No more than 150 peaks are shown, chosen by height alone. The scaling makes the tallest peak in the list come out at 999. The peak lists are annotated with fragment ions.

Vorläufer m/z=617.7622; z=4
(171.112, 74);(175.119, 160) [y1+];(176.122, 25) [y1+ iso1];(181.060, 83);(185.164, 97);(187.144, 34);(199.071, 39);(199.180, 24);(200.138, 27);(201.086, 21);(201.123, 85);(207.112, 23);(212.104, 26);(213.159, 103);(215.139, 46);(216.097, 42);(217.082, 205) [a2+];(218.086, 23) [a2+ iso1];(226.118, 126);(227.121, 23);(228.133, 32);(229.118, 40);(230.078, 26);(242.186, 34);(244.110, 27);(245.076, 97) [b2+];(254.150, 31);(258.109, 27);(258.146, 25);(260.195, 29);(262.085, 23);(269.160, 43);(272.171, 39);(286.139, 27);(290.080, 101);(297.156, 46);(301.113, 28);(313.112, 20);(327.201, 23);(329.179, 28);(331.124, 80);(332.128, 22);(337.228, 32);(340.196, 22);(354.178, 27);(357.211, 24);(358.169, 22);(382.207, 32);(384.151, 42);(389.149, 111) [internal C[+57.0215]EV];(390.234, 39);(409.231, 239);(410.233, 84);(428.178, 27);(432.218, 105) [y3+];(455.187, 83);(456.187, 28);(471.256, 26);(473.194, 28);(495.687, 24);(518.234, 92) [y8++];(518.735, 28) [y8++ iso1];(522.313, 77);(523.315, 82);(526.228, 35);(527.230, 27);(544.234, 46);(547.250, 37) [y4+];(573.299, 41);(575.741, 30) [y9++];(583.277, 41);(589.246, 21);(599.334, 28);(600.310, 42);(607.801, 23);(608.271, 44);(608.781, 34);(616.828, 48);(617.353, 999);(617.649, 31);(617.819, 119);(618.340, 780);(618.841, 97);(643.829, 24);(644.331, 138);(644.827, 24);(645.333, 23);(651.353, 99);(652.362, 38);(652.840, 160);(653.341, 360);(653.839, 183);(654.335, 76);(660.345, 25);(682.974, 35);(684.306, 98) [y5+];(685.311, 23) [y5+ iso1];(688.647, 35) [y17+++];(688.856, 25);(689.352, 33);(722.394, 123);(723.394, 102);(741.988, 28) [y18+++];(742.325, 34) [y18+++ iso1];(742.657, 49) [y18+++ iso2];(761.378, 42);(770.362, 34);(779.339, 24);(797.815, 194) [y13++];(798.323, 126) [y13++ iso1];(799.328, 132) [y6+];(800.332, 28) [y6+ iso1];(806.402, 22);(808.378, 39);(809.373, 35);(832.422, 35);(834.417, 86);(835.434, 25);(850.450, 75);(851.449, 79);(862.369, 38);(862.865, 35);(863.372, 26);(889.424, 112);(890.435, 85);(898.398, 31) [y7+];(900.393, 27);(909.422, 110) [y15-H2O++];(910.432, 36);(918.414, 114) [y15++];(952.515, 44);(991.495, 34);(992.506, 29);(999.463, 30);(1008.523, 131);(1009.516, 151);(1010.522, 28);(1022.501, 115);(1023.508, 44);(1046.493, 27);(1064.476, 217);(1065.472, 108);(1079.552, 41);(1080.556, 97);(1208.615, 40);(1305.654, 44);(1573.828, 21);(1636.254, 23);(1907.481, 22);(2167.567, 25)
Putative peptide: DEC[+57.0215]EVLKGEEEDHVDHDQER (99%)
PTMs: carbamidomethylation on C3; Calculated mass: 2467.0194 Da; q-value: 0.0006; Species: Mus musculus; Measured neutral mass: 2467.020 Da; Order not shown by the fragments: D1-E2, E4-V5, L6-K7, G8-E11, Q18-E19

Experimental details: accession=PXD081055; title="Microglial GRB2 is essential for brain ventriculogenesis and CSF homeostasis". The sample was sourced from Mus musculus. The sample: material: whole brain; genotype: microglia-specific Grb2 knockout (Cx3cr1-Cre Grb2 fl/fl); health: hydrocephalus. Protease for the digest: trypsin. Mass spectrometer Q Exactive Plus, fragmentation HCD.